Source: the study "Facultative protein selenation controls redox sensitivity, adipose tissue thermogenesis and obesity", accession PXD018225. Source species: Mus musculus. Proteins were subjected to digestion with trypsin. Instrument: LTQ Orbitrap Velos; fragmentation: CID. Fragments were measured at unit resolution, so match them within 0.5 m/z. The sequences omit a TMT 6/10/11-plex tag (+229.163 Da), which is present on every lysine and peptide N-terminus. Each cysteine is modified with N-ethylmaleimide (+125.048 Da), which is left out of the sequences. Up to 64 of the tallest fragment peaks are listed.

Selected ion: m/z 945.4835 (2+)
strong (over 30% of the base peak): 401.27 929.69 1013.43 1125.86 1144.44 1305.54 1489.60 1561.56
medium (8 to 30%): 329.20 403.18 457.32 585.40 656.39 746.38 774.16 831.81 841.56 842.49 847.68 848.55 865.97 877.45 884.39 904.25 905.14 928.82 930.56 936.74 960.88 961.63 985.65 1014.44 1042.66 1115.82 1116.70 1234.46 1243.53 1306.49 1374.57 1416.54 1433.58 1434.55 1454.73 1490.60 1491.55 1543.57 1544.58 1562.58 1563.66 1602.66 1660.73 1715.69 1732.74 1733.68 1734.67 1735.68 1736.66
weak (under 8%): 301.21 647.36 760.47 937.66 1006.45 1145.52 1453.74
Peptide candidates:
* VQQACEMVMDILR: 99%
PTMs: only the fixed ones; Calculated monoisotopic mass: 1888.9412 Da; Precursor mass error: +5.9 ppm; Share of listed intensity explained: 59%; Bond coverage: 12 of 12; Observed mass: 1888.952 Da
Fragment ions: 301.21 (a1) | 329.20 (b1) | 401.27 (y3) | 457.32 (b2) | 585.40 (b3) | 647.36 (y5) | 656.39 (b4) | 746.38 (y6) | 877.45 (y7) | 884.39 (b5) | 936.74 (precursor-H2O^2+) | 1006.45 (y8) | 1013.43 (b6) | 1014.44 (b6 isotope) | 1144.44 (b7) | 1145.52 (b7 isotope) | 1234.46 (y9) | 1243.53 (b8) | 1305.54 (y10) | 1306.49 (y10 isotope) | 1374.57 (b9) | 1416.54 (y11-NH3) | 1433.58 (y11) | 1434.55 (y11 isotope) | 1489.60 (b10) | 1490.60 (b10 isotope) | 1544.58 (y12-NH3) | 1561.56 (y12) | 1562.58 (y12 isotope) | 1602.66 (b11) | 1715.69 (b12)